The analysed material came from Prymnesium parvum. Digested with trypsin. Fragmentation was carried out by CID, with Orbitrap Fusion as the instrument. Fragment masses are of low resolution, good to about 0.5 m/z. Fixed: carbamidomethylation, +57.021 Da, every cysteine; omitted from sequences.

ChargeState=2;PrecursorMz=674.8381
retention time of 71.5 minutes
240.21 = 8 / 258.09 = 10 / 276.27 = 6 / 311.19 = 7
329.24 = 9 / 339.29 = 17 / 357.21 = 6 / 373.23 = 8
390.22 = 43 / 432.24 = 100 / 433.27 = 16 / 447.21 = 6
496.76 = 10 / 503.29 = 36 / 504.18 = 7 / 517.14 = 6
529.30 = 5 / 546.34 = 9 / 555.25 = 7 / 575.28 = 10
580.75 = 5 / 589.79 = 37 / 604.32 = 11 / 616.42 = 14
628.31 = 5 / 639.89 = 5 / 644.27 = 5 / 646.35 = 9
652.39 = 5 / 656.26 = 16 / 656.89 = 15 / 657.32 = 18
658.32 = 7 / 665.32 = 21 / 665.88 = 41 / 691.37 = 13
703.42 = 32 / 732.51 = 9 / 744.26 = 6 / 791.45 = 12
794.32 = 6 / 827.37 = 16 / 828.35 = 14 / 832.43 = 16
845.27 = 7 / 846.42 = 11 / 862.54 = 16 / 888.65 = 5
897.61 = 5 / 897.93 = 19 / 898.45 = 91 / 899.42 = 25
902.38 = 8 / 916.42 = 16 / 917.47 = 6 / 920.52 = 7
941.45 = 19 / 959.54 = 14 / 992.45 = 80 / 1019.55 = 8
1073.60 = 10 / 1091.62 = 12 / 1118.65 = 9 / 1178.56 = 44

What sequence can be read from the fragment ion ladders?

In neutral form, the 2+ precursor at m/z 674.8381 has a mass of 1347.662 Da.

y ladder as read from the C-terminus, with water plus a proton (19.018) as the base:
y2 276.27: +257.25 = perhaps A + W, or C(+57.02) + P, or E + K/Q, or R + T (order unknown)
y3 390.22: +113.95 = N
y4 503.29: +113.07 = L/I
y5 616.42: +113.13 = L/I
y6 703.42: +87.00 = S
y7 832.43: +129.01 = E
y8 992.45: +160.02 = C(+57.02)
y9 1091.62: +99.17 = V
y10 1178.56: +86.94 = S
Last y ion to whole peptide (MH+): 170.11 = perhaps A + V, or G + L/I (order unknown)

We read the b series from the N-terminus, starting from a proton (1.007):
b(n) 258.09: +257.08 = perhaps A + W, or C(+57.02) + P, or E + K/Q, or R + T (order unknown)
b(n) 357.21: +99.12 = V
b(n) 517.14: +159.93 = C(+57.02)
b(n) 646.35: +129.21 = E
b(n) 846.42: +200.07 = perhaps A + E, or L/I + S, or T + V (order unknown)
b(n) 959.54: +113.12 = L/I
b(n) 1073.60: +114.06 = N
From the end of the b ladder to the whole peptide (MH+, less water): 257.06 = perhaps A + W, or C(+57.02) + P, or E + K/Q, or R + T (order unknown)

These steps get as far as [170.11]SVCESLLN[257.25], leaving the gaps open. Mass does not tell L from I, so L stands for either.

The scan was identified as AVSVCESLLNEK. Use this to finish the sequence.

170.11 = AV (calculated 170.106)
257.25 = EK (calculated 257.138)
Calculated mass 1347.670 Da; observed 1347.662 Da.

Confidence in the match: confident
Ions assigned: 240.21: b3-H2O; 258.09: b3; 276.27: y2; 329.24: a4; 339.29: b4-H2O; 357.21: b4; 373.23: y3-NH3; 390.22: y3; 496.76: y8^2; 503.29: y4; 504.18: y4+i; 517.14: b5; 546.34: y9^2; 580.75: y10-H2O^2; 589.79: y10^2; 616.42: y5; 628.31: b6-H2O; 646.35: b6; 665.88: precursor-H2O^2; 703.42: y6; 832.43: y7; 846.42: b8; 941.45: b9-H2O; 959.54: b9; 992.45: y8; 1073.60: b10; 1091.62: y9; 1178.56: y10